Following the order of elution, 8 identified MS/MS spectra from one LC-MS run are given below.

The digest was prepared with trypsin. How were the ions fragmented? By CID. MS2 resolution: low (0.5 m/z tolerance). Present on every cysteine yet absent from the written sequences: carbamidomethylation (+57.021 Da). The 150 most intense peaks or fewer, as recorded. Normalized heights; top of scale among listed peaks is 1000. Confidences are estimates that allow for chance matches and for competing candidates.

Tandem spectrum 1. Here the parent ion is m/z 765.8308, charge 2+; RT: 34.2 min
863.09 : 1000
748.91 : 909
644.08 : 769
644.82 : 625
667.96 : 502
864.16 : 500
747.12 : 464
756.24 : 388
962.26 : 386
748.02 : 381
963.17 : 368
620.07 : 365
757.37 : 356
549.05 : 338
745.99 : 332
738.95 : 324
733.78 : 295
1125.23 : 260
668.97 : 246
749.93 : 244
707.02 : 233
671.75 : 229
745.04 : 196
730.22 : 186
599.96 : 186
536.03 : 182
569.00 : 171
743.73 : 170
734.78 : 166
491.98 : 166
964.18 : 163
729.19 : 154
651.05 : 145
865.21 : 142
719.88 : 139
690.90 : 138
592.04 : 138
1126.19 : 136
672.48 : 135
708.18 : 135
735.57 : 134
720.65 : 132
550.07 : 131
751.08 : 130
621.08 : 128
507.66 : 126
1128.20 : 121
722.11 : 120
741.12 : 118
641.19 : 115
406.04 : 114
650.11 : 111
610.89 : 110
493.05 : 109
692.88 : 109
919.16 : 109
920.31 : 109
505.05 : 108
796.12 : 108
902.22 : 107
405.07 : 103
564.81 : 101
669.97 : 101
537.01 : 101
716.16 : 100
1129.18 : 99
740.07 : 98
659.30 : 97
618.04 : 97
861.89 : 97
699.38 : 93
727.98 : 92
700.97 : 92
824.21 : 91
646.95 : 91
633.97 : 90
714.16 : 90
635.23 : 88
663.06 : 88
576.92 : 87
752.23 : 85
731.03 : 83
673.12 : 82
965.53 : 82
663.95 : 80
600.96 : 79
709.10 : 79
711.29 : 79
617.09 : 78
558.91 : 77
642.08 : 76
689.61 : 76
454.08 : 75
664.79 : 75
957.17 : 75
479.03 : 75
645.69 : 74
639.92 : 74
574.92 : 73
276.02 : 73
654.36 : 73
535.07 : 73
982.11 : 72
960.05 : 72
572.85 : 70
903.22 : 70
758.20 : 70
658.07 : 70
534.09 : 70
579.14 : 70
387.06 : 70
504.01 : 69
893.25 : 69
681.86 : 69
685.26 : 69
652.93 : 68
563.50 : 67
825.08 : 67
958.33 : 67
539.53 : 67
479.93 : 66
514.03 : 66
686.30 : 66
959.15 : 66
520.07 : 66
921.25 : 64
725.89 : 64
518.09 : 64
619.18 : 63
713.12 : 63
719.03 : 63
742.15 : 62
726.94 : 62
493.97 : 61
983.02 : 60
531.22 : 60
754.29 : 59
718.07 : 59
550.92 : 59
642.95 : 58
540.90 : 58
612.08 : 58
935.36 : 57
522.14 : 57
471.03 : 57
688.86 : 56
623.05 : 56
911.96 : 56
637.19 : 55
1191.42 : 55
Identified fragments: 276.02: y2 +EK, 405.07: y3 +E, 491.98: y4 +S, 549.05: y5 +G, 620.07: y6 +A, 707.02: y7 +S, 863.09: y9 +VG, 962.26: y10 +V, 1125.23: y11 +Y, 671.75: y13++ +GC, 569.00: b5, 667.96: b6 +V, 982.11: b10, 540.90: a5, 639.92: a6, 550.07: y5 isotope, 621.08: y6 isotope, 668.97: b6 isotope, 708.18: y7 isotope, 864.16: y9 isotope
Likeliest peptide: GMGCYVVGSAGSEEK
P(correct): 99%
Not ruled out: none

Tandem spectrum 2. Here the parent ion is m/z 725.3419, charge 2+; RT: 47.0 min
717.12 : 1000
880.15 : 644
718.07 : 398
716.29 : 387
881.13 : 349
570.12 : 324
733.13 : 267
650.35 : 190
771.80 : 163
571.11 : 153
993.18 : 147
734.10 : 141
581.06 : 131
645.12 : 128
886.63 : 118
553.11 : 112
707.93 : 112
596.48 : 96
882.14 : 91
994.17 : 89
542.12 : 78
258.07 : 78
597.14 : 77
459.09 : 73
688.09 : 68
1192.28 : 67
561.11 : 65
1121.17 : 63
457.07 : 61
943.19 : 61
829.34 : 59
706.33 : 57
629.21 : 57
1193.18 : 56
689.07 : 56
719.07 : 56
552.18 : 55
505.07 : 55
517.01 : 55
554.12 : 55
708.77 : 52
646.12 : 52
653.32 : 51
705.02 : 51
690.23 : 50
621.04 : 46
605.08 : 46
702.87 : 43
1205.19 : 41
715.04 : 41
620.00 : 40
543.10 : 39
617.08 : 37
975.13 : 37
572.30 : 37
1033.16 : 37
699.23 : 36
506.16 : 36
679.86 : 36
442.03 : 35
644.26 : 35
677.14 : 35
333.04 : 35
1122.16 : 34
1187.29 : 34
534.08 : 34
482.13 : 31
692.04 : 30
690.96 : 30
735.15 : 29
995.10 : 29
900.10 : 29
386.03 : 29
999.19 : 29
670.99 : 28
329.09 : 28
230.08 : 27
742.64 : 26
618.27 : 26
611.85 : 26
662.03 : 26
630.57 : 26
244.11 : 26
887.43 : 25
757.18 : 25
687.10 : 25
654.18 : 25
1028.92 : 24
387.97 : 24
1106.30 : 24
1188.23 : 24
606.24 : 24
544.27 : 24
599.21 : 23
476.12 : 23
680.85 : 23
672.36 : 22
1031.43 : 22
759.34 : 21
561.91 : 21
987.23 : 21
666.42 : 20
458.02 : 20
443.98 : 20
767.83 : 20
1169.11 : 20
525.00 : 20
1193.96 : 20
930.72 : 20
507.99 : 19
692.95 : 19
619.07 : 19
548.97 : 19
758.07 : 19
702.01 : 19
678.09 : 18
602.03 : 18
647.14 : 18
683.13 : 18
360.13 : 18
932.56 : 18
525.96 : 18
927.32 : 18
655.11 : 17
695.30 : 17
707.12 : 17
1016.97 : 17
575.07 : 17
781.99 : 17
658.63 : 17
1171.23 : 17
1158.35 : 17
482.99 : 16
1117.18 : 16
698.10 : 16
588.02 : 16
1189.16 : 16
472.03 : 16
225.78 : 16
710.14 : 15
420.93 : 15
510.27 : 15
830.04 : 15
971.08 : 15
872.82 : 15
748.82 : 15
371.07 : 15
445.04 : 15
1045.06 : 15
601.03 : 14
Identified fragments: 333.04: y3 +ASR, 505.07: y5 +GD, 620.00: y6 +D, 717.12: y7 +P, 880.15: y8 +Y, 993.18: y9 +L, 1192.28: y11 +AQ, 596.48: y11++, 258.07: b2 +AW, 329.09: b3 +A, 457.07: b4 +Q, 570.12: b5 +L, 733.13: b6 +Y, 553.11: b5-NH3, 542.12: a5, 716.29: prec-H2O++, 458.02: b4 isotope, 554.12: b5-NH3 isotope, 571.11: b5 isotope, 718.07: y7 isotope, 734.10: b6 isotope, 881.13: y8 isotope, 994.17: y9 isotope, 1193.18: y11 isotope
Likeliest peptide: AWAQLYPDGDASR
P(correct): 99%
Not ruled out: none

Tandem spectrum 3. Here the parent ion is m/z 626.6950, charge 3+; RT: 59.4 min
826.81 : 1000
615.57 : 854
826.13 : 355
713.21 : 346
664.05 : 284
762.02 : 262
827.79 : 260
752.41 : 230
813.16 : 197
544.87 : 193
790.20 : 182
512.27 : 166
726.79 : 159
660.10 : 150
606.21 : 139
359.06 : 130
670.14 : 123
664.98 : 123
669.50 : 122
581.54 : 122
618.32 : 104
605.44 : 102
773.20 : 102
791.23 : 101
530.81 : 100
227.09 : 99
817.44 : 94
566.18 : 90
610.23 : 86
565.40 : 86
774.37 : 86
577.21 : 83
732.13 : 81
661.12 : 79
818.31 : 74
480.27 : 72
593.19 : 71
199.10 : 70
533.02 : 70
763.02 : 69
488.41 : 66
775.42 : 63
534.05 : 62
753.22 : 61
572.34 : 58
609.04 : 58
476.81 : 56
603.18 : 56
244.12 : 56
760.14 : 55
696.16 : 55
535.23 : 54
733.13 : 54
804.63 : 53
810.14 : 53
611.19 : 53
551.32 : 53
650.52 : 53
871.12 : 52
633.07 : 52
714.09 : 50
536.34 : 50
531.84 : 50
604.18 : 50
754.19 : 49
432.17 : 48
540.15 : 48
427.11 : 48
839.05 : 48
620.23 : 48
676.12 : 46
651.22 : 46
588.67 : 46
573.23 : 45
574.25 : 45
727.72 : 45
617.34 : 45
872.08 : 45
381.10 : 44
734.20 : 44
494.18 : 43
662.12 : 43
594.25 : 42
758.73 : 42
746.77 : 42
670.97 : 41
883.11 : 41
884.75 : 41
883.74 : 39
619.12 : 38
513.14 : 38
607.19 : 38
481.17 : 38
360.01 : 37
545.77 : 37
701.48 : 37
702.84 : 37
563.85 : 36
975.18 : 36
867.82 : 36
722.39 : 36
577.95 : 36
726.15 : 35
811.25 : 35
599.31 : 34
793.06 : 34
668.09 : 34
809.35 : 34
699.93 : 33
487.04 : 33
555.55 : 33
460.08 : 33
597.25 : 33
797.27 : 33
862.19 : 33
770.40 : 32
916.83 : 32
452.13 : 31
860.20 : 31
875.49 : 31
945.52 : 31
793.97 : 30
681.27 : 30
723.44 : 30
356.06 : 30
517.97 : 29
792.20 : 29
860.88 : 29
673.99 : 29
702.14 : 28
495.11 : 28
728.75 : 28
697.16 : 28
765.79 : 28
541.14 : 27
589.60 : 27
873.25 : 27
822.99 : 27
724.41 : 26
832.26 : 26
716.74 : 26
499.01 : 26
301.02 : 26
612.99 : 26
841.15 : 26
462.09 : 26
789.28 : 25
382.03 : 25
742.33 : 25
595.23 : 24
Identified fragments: 790.20: y8, 577.21: y11++ +HIL, 606.21: y12++ +G, 670.14: y13++ +Q, 726.79: y14++ +I, 762.02: y15++ +A, 826.81: y16++ +E, 227.09: b2 +LL, 544.87: b10++, 791.23: y8 isotope
Likeliest peptide: LLEAIQGHILGESSVIAK
P(correct): 99%
Not ruled out: none

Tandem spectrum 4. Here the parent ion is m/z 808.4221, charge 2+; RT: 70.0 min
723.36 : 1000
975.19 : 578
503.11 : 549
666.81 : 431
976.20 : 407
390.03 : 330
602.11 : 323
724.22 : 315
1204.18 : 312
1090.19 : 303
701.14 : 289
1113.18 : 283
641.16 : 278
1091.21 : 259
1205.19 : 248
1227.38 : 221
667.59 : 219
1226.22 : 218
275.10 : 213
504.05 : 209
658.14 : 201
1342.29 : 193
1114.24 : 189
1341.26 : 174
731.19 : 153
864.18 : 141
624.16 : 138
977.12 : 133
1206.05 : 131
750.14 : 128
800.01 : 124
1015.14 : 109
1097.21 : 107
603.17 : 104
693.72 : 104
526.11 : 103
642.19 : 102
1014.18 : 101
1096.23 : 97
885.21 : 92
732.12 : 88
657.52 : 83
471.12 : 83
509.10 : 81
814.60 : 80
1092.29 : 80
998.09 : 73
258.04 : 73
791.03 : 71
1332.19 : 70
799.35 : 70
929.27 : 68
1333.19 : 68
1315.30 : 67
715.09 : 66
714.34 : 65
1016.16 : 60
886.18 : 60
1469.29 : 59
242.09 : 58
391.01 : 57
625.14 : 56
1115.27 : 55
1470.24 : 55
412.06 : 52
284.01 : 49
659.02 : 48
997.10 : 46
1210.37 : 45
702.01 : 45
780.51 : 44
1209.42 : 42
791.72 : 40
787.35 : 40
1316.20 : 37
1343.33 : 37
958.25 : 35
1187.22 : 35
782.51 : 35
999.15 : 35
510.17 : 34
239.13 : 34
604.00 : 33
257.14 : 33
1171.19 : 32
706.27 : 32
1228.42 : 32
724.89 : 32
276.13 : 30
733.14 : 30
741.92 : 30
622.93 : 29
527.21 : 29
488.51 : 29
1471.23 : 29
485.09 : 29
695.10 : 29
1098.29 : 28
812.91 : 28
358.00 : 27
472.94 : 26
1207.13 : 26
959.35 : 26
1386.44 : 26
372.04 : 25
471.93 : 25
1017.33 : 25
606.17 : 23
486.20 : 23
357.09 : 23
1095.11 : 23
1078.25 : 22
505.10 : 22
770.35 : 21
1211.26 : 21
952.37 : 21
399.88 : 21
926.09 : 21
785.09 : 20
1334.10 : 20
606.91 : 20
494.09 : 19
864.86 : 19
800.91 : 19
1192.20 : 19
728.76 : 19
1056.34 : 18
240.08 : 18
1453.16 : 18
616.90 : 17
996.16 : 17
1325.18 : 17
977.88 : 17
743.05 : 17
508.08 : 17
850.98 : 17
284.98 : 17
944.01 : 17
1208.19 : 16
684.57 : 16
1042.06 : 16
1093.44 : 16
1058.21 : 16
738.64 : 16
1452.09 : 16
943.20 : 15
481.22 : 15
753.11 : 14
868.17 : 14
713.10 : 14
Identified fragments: 275.10: y2 +QK, 390.03: y3 +D, 503.11: y4 +L, 602.11: y5 +V, 731.19: y6 +E, 975.19: y8 +PF, 1090.19: y9 +D, 1204.18: y10 +N, 666.81: y11++ +Q, 723.36: y12++ +L, 284.01: b3 +GIL, 412.06: b4 +Q, 526.11: b5 +N, 641.16: b6 +D, 885.21: b8 +PF, 1014.18: b9 +E, 1113.18: b10 +V, 1226.22: b11 +L, 1341.26: b12 +D, 485.09: y4-H2O, 958.25: y8-NH3, 509.10: b5-NH3, 622.93: b6-H2O, 624.16: b6-NH3, 997.10: b9-NH3, 1096.23: b10-NH3, 1209.42: b11-NH3, 391.01: y3 isotope, 504.05: y4 isotope, 510.17: b5-NH3 isotope, 527.21: b5 isotope, 603.17: y5 isotope, 625.14: b6-NH3 isotope, 642.19: b6 isotope, 732.12: y6 isotope, 886.18: b8 isotope, 959.35: y8-NH3 isotope, 976.20: y8 isotope, 1091.21: y9 isotope, 1114.24: b10 isotope, 1205.19: y10 isotope
Likeliest peptide: GILQNDPFEVLDQK
P(correct): 99%
Not ruled out: none

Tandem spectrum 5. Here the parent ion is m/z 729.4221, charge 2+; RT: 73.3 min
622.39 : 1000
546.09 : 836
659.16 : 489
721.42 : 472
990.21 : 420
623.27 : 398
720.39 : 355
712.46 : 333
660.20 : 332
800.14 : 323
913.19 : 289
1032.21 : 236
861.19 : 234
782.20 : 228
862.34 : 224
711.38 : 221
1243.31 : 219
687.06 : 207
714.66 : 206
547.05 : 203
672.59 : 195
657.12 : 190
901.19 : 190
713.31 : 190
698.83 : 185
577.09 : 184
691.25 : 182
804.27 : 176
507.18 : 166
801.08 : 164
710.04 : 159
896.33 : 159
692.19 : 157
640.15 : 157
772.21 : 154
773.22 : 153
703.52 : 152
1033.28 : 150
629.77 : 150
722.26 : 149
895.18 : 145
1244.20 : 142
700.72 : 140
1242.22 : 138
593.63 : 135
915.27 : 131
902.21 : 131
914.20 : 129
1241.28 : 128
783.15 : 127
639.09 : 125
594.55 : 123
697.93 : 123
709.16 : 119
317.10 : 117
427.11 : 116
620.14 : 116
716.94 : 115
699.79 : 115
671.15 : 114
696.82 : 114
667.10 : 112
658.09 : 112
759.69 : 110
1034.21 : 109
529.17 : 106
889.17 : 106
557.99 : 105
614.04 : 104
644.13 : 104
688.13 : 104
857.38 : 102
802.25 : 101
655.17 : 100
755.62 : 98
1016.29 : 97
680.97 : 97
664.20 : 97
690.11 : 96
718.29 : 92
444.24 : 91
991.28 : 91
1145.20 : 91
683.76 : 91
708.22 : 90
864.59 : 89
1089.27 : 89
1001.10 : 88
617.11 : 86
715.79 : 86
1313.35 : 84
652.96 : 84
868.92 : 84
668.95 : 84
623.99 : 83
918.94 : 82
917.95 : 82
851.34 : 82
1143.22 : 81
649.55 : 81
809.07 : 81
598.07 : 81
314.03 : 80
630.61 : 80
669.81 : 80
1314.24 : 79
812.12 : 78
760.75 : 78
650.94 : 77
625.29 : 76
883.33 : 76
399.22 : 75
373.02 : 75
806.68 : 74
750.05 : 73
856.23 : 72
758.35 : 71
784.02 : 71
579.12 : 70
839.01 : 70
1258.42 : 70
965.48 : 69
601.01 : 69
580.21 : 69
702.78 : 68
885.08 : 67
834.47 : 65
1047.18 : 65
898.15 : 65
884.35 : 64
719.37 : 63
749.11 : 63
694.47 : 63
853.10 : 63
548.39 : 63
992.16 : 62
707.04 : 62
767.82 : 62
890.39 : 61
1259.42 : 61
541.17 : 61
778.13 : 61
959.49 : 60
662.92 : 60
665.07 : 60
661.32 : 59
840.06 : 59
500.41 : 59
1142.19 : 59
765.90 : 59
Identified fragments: 507.18: y4, 620.14: y5 +L, 691.25: y6 +A, 804.27: y7 +L, 861.19: y8 +G, 990.21: y9 +E, 1089.27: y10 +V, 1243.31: y12 +GP, 622.39: y12++, 579.12: b6-H2O, 749.11: b8-H2O, 1047.18: b11-H2O, 720.39: prec-H2O++, 991.28: y9 isotope, 1244.20: y12 isotope
Likeliest peptide: TIGPVEGLALNFVK
P(correct): 90%
Not ruled out: none

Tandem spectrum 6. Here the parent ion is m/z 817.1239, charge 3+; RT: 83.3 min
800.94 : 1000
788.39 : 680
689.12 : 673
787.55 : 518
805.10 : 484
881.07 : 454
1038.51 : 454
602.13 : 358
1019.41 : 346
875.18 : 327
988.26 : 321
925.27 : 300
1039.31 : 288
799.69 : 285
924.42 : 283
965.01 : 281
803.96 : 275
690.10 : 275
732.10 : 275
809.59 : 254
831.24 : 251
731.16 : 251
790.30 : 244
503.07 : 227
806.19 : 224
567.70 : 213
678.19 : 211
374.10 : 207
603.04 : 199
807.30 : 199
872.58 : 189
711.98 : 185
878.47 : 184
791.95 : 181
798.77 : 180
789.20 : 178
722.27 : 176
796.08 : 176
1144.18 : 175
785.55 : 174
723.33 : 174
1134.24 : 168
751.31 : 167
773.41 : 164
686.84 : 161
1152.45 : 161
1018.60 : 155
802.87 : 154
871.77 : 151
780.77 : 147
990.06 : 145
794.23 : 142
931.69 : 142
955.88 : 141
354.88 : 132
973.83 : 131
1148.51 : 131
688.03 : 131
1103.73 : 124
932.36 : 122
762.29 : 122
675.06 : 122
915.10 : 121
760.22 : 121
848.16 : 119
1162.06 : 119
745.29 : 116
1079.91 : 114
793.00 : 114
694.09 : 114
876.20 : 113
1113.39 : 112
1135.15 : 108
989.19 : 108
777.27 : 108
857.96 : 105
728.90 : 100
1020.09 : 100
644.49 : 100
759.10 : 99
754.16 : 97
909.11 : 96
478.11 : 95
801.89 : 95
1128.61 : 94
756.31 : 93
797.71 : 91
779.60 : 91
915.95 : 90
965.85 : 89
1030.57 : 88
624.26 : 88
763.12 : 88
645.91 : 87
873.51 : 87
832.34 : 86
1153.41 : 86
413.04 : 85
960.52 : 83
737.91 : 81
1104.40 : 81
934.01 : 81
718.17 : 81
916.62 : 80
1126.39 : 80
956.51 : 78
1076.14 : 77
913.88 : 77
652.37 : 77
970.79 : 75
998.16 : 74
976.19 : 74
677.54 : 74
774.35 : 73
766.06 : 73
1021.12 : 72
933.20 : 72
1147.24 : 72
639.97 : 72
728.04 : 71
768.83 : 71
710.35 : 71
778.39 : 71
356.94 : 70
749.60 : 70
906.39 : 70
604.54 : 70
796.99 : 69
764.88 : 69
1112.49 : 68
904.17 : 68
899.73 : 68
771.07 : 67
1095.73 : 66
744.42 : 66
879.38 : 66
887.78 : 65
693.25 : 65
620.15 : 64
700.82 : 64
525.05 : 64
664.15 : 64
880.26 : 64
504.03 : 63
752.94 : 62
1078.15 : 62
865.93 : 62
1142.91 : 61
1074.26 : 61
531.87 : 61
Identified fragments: 374.10: y3 +NLK, 503.07: y4 +E, 602.13: y5 +V, 689.12: y6 +S, 788.39: y7 +V, 875.18: y8 +S, 988.26: y9 +L, 857.96: y16++, 906.39: y17++ +P, 1019.41: y19++ +PK, 413.04: b4, 652.37: b12++, 731.16: b14++ +SA, 787.55: b15++ +L, 831.24: b16++ +S, 881.07: b17++ +V, 924.42: b18++ +S, 973.83: b19++ +V, 1038.51: b20++ +E, 620.15: b6-H2O, 504.03: y4 isotope, 690.10: y6 isotope, 789.20: y7 isotope, 876.20: y8 isotope, 989.19: y9 isotope
Likeliest peptide: LSPDPKPVDIIQSALSVSVENLK
P(correct): 99%
Not ruled out: none

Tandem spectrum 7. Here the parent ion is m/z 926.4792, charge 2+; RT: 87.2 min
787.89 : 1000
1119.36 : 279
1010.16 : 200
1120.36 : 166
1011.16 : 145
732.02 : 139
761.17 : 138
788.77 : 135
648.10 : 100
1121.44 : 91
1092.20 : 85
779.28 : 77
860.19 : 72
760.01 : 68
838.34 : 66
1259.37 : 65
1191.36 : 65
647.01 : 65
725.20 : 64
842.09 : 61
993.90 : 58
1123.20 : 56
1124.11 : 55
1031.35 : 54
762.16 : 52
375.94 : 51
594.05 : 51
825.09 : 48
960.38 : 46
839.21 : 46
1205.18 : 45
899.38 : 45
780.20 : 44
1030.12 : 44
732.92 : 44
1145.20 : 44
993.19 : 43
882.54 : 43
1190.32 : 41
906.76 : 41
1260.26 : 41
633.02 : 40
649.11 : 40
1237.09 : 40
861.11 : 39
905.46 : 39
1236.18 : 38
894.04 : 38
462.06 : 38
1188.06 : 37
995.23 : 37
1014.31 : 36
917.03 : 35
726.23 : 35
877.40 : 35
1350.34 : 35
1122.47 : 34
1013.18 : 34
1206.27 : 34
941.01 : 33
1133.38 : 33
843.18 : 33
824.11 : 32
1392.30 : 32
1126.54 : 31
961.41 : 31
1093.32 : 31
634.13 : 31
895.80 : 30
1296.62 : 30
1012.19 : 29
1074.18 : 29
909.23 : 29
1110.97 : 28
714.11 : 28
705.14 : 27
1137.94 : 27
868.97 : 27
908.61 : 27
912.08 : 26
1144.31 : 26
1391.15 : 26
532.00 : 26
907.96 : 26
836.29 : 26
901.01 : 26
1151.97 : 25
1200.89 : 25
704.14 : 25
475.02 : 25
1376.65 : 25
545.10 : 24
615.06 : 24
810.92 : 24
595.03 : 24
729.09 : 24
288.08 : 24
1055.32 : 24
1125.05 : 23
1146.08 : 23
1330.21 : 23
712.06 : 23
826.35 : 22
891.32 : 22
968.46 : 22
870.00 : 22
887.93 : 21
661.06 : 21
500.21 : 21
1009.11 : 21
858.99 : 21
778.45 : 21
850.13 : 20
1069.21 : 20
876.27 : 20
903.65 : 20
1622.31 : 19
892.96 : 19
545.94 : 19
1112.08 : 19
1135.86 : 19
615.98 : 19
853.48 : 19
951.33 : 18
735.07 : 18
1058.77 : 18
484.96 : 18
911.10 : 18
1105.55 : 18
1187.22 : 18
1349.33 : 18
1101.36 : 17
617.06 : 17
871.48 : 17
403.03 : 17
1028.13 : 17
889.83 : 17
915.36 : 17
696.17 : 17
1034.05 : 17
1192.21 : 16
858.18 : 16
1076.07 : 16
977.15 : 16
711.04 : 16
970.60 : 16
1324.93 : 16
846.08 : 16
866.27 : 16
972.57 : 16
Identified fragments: 532.00: y4, 647.01: y5 +D, 760.01: y6 +L, 1010.16: y8 +SY, 1123.20: y9 +I, 729.09: b6, 842.09: b7 +I, 1092.20: b9 +SY, 712.06: b6-NH3, 824.11: b7-H2O, 825.09: b7-NH3, 912.08: b8-NH3, 1074.18: b9-H2O, 843.18: b7 isotope, 1011.16: y8 isotope, 1093.32: b9 isotope
Likeliest peptide: TQSWLLISYLDEDLR
P(correct): 90%
Not ruled out: none

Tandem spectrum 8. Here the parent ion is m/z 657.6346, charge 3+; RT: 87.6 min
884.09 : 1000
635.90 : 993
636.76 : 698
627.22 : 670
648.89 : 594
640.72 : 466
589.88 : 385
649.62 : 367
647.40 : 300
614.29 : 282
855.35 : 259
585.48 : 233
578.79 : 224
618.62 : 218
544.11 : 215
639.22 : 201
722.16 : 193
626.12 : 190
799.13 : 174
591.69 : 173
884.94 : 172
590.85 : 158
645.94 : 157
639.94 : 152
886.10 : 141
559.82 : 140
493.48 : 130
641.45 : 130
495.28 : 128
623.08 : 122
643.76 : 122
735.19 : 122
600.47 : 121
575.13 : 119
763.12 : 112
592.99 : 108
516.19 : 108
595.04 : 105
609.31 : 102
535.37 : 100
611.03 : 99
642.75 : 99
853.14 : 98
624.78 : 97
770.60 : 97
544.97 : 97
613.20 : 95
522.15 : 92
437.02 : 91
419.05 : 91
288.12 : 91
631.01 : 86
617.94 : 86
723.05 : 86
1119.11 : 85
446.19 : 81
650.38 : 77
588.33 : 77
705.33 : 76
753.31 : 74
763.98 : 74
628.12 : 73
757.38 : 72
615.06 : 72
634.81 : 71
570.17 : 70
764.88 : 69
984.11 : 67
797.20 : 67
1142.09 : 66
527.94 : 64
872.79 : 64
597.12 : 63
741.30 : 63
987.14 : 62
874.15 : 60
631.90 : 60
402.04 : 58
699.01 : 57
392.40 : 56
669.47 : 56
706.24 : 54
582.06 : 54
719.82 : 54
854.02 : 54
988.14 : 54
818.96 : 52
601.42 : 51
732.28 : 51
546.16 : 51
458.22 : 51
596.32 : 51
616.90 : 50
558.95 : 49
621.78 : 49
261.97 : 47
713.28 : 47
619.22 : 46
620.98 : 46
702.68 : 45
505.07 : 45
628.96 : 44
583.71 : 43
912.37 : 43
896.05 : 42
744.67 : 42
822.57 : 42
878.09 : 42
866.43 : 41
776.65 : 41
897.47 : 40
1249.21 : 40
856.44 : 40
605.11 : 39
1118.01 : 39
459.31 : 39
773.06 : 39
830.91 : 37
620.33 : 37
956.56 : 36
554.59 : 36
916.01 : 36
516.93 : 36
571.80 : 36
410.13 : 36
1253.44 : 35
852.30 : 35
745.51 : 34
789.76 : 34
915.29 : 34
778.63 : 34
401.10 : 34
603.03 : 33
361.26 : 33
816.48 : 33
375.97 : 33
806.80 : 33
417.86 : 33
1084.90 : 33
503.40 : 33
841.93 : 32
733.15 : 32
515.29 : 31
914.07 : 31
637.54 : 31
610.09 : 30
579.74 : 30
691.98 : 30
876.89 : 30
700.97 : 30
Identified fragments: 446.19: y4, 575.13: y5 +E, 288.12: y5++, 592.99: y10++, 884.09: y16++, 559.82: b11++, 799.13: b15++, 855.35: b16++ +L
Likeliest peptide: GFPDELGAEAMMFEALDK
P(correct): 90%
Not ruled out: none